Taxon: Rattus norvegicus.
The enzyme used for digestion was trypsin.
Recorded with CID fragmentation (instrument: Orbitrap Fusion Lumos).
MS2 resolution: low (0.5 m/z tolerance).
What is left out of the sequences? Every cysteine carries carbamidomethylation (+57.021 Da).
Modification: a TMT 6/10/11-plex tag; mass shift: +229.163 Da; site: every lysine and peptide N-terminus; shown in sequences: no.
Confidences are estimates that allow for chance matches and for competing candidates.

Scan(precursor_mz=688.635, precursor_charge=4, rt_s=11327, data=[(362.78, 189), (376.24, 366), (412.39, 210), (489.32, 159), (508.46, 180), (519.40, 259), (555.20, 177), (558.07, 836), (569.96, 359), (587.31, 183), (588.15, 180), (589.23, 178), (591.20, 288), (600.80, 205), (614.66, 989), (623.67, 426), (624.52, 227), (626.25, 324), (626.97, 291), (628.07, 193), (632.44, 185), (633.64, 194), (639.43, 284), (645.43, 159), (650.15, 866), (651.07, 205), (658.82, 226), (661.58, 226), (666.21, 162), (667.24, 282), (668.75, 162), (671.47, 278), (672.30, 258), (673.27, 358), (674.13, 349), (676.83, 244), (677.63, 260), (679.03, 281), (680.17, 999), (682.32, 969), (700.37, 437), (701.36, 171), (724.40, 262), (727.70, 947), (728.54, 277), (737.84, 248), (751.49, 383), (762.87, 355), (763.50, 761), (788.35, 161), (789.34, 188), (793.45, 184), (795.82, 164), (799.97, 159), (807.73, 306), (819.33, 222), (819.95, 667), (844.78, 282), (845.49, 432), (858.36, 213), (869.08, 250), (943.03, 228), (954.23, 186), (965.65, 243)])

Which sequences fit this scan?
FHSVPAFVLASDLTVDVPGHGK, high

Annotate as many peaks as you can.
y1 at 376.24, y3 or y9(2+) at 569.96, y10(2+) at 626.25, b4 at 700.37, b4 isotope at 701.36, y5 at 724.40, y12(2+) at 727.70, y13(2+) at 762.87, b13(2+) at 807.73, y14(2+) at 819.95, y15(2+) at 869.08

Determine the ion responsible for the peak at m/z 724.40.
m/z 724.40 is identified as y5, representing the last 5 residues (PGHGK), charge 1+.

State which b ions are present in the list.
b4 and b13.